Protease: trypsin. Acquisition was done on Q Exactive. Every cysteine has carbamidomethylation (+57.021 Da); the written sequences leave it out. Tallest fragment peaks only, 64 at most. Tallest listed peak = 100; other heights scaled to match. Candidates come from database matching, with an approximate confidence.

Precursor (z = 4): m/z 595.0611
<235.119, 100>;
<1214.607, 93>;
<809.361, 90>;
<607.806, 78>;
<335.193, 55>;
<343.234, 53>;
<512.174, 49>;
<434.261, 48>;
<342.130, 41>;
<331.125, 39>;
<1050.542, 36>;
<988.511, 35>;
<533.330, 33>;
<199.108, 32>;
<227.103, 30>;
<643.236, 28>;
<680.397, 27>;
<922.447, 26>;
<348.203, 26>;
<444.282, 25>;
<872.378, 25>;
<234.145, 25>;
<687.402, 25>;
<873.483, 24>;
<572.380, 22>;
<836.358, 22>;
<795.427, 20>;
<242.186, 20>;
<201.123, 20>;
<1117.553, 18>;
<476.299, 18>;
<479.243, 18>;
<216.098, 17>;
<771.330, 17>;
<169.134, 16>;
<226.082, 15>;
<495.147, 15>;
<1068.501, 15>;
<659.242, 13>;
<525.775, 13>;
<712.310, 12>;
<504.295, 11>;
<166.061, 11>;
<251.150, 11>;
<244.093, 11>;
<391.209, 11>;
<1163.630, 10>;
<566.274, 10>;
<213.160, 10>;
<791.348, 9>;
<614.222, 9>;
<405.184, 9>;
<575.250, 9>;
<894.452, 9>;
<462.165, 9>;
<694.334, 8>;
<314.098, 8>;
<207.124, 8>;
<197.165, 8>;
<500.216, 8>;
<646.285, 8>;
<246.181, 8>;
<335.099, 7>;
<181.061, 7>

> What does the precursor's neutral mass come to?
From (m/z − 1.00728) × 4 we get 2376.215 Da.

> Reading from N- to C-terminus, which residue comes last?
Lysine, i.e. K.

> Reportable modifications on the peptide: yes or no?
None.

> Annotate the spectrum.
246.18 is y2 +VK; 343.23 is y3 +P; 444.28 is y4 +T; 572.38 is y5 +K; 687.40 is y6 +D; 873.48 is y7 +W; 988.51 is y8 +D; 1117.55 is y9 +E; 1214.61 is y10 +P; 607.81 is y10 2+; 242.19 is b2 +LK; 476.30 is b4 +PH; 1050.54 is b9; 525.78 is b9 2+; 1163.63 is b10 +I; 331.13 is internal-SQD; 342.13 is internal-PED; 348.20 is internal-PHL; 462.17 is internal-MSQD; 479.24 is internal-PHLM; 566.27 is internal-PHLMS; 643.24 is internal-PEDWD; 694.33 is internal-PHLMSQ; 771.33 is internal-PEDWDK

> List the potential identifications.
LKPHLMSQDIPEDWDKTPVK
Match confidence: 0.99

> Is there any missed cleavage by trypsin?
1, on the C-terminal side of K16.

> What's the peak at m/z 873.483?
The signal at m/z 873.483 corresponds to y7, namely the last 7 residues (WDKTPVK), charge 1+.

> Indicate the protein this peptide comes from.
Protein disulfide-isomerase (p4hb, A0A8C4F6Q3), residues 383 to 402 (other genes whose proteins hold it: 1).